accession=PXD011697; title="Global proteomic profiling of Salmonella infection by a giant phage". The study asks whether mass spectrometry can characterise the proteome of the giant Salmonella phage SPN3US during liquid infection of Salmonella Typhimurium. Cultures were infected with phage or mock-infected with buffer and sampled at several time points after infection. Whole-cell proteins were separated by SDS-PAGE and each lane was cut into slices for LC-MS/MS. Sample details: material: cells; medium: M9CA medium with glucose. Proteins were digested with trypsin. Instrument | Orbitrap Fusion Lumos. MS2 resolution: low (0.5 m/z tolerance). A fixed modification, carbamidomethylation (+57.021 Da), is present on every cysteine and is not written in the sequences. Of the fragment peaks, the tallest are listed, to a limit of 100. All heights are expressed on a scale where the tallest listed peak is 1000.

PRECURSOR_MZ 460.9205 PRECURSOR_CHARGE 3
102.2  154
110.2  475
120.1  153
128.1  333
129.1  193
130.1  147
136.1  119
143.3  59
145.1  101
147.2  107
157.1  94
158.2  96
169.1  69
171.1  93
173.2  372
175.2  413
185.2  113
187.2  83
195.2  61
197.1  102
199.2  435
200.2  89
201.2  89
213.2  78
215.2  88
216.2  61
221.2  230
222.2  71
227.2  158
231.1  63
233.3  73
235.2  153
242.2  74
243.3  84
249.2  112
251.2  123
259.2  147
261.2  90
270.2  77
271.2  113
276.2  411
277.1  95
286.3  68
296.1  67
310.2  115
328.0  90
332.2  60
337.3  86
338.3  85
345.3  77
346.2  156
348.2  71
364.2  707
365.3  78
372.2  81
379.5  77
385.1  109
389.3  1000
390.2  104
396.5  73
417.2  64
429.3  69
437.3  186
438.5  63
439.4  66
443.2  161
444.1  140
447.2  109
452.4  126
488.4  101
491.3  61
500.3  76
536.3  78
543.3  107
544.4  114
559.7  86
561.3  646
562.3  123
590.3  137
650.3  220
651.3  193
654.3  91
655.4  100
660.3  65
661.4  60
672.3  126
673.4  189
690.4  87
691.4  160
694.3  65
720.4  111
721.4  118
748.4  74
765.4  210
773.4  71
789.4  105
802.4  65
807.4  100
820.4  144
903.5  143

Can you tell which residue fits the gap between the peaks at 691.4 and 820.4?
That is a gap of 129.0, so it matches glutamate (E) (residue mass 129.0).

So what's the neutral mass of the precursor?
The expression (m/z − 1.00728) × 3 evaluates to 1379.740 Da.

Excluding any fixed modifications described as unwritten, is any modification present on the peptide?
No reportable modification.

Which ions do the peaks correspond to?
175.2 = y1, 276.2 = y2, 389.3 = y3, 195.2 = y3^2, 561.3 = y5, 690.4 = y6, 227.2 = b2, 364.2 = b3, 590.3 = b5, 691.4 = b6, 820.4 = b7, 157.1 = y1-18, 259.2 = y2-17, 372.2 = y3-17, 543.3 = y5-18, 773.4 = y7-18, 199.2 = a2, 544.4 = y5-17 or b10-18^2, 673.4 = b6-18 or y6-17, 903.5 = b8-18 or y8-17, 110.2 = H immonium, 365.3 = b3 isotope, 390.2 = y3 isotope, 562.3 = y5 isotope

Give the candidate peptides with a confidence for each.
LLHPETETALTR (confidence 99%)

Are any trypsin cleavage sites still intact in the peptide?
It has none.

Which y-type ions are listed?
y1, y2, y3, y5 and y6.